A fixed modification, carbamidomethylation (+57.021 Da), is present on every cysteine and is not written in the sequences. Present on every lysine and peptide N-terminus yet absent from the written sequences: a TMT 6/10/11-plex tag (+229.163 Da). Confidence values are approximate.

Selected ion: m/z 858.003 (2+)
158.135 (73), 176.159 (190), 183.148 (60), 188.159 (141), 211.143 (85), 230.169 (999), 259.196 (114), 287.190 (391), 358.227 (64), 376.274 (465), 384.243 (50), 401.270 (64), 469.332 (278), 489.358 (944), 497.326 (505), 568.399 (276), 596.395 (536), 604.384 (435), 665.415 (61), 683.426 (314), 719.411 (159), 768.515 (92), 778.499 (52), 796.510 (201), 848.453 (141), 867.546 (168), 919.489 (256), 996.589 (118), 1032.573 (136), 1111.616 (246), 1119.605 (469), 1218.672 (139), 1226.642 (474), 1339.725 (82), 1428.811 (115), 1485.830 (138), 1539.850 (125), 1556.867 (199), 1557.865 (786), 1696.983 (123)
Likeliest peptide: GPLVSLAEDDLK (confidence 99%)
Intensity explained: 81%; Backbone bonds with an ion: 11 of 11; Species: Nematostella vectensis; Precursor neutral mass: 1713.991 Da
Fragment annotation:
ion	m/z
y1+	376.274
y2+	489.358
y3+	604.384
y4+	719.411
y5+	848.453
y6+	919.489
y7+	1032.573
y8+	1119.605
y9+	1218.672
y11+	1428.811
b1+	287.190
b2+	384.243
b3+	497.326
b4+	596.395
b5+	683.426
b6+	796.510
b7+	867.546
b8+	996.589
b9+	1111.616
b10+	1226.642
b11+	1339.725
b5-H2O+	665.415
b6-H2O+	778.499
a1+	259.196
a3+	469.332
a4+	568.399
a6+	768.515
internal PL-CO	183.148
internal PL	211.143
tag ion	230.169

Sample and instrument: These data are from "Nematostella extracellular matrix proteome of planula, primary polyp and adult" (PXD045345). The analysed material came from Nematostella vectensis. Sample details: material: decellularized mesoglea (extracellular matrix). The proteins underwent trypsin digestion. Instrument | Q Exactive.